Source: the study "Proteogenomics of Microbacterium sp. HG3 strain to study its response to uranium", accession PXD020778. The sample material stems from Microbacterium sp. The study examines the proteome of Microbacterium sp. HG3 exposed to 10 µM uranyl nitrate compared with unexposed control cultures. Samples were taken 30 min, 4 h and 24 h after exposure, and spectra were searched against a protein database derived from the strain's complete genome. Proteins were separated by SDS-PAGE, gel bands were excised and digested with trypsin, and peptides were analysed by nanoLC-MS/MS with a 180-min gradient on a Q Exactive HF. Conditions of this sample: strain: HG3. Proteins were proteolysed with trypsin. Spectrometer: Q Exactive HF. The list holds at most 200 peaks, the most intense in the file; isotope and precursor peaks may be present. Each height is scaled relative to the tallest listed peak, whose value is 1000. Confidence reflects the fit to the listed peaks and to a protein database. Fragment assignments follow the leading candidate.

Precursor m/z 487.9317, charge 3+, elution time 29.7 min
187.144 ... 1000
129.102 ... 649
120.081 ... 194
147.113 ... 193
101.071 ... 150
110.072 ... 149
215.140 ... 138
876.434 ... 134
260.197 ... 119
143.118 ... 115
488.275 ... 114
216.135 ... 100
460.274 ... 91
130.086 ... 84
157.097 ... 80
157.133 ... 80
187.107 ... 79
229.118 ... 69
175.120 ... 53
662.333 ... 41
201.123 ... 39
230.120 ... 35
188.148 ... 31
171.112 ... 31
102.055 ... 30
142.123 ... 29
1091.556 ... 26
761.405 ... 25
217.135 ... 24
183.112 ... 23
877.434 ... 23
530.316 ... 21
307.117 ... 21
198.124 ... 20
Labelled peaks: a2 (187.144), y1-H2O (129.102), y1 (147.113), b2 (215.140), y8 (876.434), y2 (260.197), LG-CO internal (143.118), SK internal (216.135), y4 (460.274), y1-NH3 (130.086), GV internal (157.097), VS internal (187.107), y6 (662.333), a2 isotope (188.148), LG internal (171.112), imm E (102.055), y10 (1091.556), y7 (761.405), y8 isotope (877.434), SK-H2O internal (198.124)
Peptide matches:
* TLGVSKDVSDAELK [secure, 99%]
Modifications: none; Molecular formula: C62H108N16O24; Theoretical neutral mass: 1460.7722 Da; Error: +0.7 ppm; Explained intensity: 75%; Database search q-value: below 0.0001; Neutral mass: 1460.773 Da; Order not shown by the fragments: T1-L2, G3-V4, S5-K6, S9-D10, A11-E12